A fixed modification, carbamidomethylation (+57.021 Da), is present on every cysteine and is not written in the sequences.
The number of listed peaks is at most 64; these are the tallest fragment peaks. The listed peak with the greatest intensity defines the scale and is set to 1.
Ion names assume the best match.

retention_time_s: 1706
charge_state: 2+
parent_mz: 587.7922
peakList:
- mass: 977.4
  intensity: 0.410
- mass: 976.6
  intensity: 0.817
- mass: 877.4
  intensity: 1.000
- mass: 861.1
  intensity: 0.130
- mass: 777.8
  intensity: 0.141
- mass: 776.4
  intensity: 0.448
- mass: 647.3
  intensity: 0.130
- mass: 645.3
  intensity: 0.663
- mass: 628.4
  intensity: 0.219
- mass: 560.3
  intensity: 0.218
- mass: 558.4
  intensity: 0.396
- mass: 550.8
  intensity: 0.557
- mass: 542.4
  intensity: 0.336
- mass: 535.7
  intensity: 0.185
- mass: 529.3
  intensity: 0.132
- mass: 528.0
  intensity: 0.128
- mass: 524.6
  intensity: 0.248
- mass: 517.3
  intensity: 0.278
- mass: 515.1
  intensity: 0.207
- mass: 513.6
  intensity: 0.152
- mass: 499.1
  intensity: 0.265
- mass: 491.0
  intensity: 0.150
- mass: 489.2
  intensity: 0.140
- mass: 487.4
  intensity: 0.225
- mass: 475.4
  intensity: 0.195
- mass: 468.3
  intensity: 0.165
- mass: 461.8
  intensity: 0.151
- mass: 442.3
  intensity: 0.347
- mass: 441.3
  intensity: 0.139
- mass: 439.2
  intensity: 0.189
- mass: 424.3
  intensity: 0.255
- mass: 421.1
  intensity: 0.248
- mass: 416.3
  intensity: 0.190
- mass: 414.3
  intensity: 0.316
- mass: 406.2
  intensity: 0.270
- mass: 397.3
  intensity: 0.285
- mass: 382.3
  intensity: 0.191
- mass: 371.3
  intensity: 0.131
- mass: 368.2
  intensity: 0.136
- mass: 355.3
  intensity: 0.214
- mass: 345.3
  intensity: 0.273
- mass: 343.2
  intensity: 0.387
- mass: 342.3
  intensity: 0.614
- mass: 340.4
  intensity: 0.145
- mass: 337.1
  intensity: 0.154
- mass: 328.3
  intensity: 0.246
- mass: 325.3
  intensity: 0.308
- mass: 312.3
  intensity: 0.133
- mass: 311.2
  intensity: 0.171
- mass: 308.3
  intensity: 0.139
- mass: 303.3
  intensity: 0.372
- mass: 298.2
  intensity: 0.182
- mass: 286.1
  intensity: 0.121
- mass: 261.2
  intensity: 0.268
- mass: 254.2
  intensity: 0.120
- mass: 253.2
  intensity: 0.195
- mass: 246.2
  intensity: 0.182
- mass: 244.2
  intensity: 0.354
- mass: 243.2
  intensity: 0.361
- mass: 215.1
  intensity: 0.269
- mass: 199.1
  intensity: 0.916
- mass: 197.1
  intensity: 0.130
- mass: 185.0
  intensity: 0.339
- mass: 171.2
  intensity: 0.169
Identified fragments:
| m/z | ion |
|---|---|
| 261.2 | y2+ +NK |
| 421.1 | y3+ +C |
| 558.4 | y4+ +H |
| 645.3 | y5+ +S |
| 776.4 | y6+ +M |
| 877.4 | y7+ +T |
| 439.2 | y7++ |
| 976.6 | y8+ +V |
| 199.1 | b2+ +VV |
| 298.2 | b3+ +V |
| 243.2 | y2-H2O+ |
| 171.2 | a2+ |
| 371.3 | a4+ |
| 977.4 | y8+ 13C |
Potential peptides:
1. VVVTMSHCNK (0.99)
Modifications: only the fixed ones
Formula: C48H83N15O15S2
Theoretical neutral mass: 1173.5634 Da
Precursor mass error: +5.4 ppm
Share of listed intensity explained: 35%
Bond coverage: 7 of 9
Protein match: Succinyl-CoA:3-ketoacid-coenzyme A transferase (CGC20_10225, A0A3Q8IMK1)
Location: 405-414
Species: Leishmania donovani
Order taken from the database: N9-K10

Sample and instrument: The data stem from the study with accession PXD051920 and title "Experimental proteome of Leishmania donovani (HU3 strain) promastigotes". The sample was taken from Leishmania donovani. Recorded for this sample: strain: HU3; material: promastigote cells; time: mid-logarithmic growth phase; medium: RPMI with 10% fetal bovine serum and hemin. Digestion enzyme: trypsin. Source instrument: LTQ Orbitrap Velos. Fragments were measured at unit resolution, so match them within 0.5 m/z.